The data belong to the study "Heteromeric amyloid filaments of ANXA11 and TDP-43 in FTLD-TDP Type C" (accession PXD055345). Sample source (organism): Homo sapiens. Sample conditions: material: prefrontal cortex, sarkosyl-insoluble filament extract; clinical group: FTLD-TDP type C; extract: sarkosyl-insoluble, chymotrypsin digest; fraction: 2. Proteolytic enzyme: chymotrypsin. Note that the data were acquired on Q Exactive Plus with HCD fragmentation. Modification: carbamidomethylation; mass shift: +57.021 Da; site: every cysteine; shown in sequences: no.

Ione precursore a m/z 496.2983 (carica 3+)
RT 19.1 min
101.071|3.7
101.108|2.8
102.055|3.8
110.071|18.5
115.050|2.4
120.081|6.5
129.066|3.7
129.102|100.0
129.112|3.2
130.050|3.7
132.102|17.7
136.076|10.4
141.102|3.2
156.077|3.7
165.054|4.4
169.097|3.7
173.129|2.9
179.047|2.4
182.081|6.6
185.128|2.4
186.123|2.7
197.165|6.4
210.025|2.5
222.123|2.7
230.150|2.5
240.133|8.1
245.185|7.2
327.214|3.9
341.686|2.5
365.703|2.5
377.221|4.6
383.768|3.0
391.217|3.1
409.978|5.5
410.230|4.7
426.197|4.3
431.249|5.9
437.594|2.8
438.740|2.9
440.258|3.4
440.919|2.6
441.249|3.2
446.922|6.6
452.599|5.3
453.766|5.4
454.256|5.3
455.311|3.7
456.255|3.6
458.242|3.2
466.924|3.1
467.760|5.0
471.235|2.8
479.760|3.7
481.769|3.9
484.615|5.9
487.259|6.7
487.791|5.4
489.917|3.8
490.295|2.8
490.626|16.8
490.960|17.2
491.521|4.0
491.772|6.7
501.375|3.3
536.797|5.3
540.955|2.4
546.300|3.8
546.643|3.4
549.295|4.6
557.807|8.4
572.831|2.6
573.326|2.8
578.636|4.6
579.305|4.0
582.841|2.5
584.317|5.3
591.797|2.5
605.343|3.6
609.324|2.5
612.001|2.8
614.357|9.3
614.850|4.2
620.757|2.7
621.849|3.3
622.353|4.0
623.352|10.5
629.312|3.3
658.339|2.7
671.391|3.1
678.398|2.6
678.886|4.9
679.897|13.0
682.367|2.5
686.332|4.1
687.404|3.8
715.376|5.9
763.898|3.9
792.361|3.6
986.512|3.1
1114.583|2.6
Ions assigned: 132.102: y1+; 245.185: y2+; 501.375: y4+; 572.831: y9++; 623.352: y10++; 679.897: y11++; 986.512: b8+; 557.807: b9++; 621.849: b10++; 678.398: b11++; 549.295: b9-NH3++; 101.108: a1+; 490.295: precursor-H2O+++; 490.626: precursor-NH3+++; 101.071: immonium Q; 102.055: immonium E; 490.960: precursor-NH3+++ isotope; 622.353: b10++ isotope
Match: KLTKQEEEKKIL (prob. 0.99)
Modified residues: none
Elemental formula: C66H119N17O21
Calculated mass: 1485.8766 Da
Precursor mass error: -2.4 ppm
Explained intensity: 22%
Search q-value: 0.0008
Observed mass: 1485.873 Da
Cleavage: one end was not made by the enzyme
Residues the ladder does not order: K4-E8